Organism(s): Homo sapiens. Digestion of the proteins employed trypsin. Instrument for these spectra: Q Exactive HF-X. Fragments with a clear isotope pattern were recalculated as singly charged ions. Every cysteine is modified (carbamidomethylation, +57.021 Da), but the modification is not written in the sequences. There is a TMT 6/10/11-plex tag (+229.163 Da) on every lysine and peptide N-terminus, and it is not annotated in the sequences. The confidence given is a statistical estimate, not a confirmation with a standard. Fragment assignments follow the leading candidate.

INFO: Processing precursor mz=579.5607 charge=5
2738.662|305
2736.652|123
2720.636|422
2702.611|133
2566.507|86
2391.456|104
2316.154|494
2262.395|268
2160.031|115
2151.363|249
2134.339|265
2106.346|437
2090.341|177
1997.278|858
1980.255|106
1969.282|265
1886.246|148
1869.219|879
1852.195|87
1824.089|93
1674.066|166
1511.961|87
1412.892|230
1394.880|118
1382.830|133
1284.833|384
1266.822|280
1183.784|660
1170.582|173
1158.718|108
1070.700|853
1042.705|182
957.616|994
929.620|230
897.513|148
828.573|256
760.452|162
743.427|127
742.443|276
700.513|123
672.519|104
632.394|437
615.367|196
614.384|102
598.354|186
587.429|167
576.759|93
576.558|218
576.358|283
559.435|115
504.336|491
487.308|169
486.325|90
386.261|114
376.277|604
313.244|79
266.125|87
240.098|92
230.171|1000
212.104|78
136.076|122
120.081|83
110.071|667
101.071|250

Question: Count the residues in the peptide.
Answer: A total of 16 residues.

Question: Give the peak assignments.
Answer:
376.277	y1
504.336	y2
632.394	y3
760.452	y4
897.513	y5
1382.830	y7
1824.089	y11
587.429	b1
700.513	b2
828.573	b3
957.616	b4
1070.700	b5
1183.784	b6
1284.833	b7
1412.892	b8
1511.961	b9
1869.219	b10
1997.278	b11
2134.339	b12
2262.395	b13
486.325	y2-H2O
487.308	y2-NH3
614.384	y3-H2O
615.367	y3-NH3
742.443	y4-H2O
743.427	y4-NH3
1266.822	b7-H2O
1394.880	b8-H2O
1852.195	b10-NH3
1980.255	b11-NH3
559.435	a1
672.519	a2
929.620	a4
1042.705	a5
1969.282	a11
2106.346	a12
266.125	internal QH
101.071	Q immonium
110.071	H immonium
230.171	intact tag

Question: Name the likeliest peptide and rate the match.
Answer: KIQEILTQVKQHQQQK, almost certain